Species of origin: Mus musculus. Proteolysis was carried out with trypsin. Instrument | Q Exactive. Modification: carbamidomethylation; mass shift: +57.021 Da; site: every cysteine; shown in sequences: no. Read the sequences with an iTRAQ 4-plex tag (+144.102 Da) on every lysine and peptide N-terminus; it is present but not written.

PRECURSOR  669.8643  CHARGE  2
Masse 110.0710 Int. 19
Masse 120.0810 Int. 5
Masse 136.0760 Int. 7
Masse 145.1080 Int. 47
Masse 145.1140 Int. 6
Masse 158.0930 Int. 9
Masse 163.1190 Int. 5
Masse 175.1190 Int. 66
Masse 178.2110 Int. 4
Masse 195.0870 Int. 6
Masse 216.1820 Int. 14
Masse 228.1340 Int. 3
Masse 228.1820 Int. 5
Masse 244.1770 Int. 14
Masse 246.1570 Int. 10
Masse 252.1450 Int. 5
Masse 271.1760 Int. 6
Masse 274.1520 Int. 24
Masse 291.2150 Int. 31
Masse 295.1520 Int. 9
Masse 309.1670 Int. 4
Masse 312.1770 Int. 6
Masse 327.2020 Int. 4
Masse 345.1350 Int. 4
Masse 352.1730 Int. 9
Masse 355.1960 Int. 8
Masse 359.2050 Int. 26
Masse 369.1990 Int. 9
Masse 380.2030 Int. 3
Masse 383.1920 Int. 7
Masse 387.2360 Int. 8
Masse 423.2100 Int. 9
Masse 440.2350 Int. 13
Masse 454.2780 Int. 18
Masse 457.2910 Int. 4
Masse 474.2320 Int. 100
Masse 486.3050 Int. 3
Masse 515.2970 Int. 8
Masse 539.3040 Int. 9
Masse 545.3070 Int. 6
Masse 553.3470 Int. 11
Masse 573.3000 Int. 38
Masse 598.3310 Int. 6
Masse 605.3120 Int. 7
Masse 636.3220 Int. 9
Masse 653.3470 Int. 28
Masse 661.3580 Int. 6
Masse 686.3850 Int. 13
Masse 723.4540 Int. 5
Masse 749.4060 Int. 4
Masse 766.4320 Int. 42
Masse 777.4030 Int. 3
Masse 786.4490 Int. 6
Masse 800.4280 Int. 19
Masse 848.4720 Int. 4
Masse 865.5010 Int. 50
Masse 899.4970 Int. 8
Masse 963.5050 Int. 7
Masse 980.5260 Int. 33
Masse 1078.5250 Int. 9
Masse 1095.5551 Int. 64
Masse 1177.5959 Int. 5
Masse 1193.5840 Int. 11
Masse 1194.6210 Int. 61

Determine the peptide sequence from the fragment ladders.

The precursor appears at m/z 669.8643 with charge 2+; its neutral mass is 1337.714 Da.

The y series is read from the C-terminus and starts from water plus a proton (19.018):
y1 175.1190: +156.1012 = R
y2 312.1770: +137.0580 = H
y3 369.1990: +57.0220 = G
y4 440.2350: +71.0360 = A
y5 539.3040: +99.0690 = V
y6 653.3470: +114.0430 = N
y7 766.4320: +113.0850 = L/I
y8 865.5010: +99.0690 = V
y9 980.5260: +115.0250 = D
y10 1095.5551: +115.0291 = D
Remainder from the last y ion to MH+: 243.17 = V with the terminal +144.10

Reading the b ions from the N-terminus, with a proton (1.007) as the start:
b1 244.1770: +243.1697 = V with the terminal +144.10
b2 359.2050: +115.0280 = D
b3 474.2320: +115.0270 = D
b4 573.3000: +99.0680 = V
b5 686.3850: +113.0850 = L/I
b6 800.4280: +114.0430 = N
b7 899.4970: +99.0690 = V

VDDVINVAGHR is the matched peptide, and its calculated mass is 1337.717 Da. The masses do not tell L from I, so that choice is not read from the ladders.

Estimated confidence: 0.99
Explained peaks:
474.2320 → b3
175.1190 → y1
1095.5551 → y10
865.5010 → y8
145.1080 → tag ion
766.4320 → y7
573.3000 → b4
980.5260 → y9
653.3470 → y6
359.2050 → b2
110.0710 → immonium H
800.4280 → b6
216.1820 → a1
244.1770 → b1
686.3850 → b5
440.2350 → y4
539.3040 → y5
158.0930 → y1-17
423.2100 → y4-17
369.1990 → y3
295.1520 → y2-17
636.3220 → y6-17
1078.5250 → y10-17
352.1730 → y3-17
899.4970 → b7
963.5050 → y9-17
195.0870 → int. GH
312.1770 → y2
661.3580 → p-17^2
545.3070 → a4
848.4720 → y8-17
327.2020 → int. VIN
749.4060 → y7-17
228.1340 → int. IN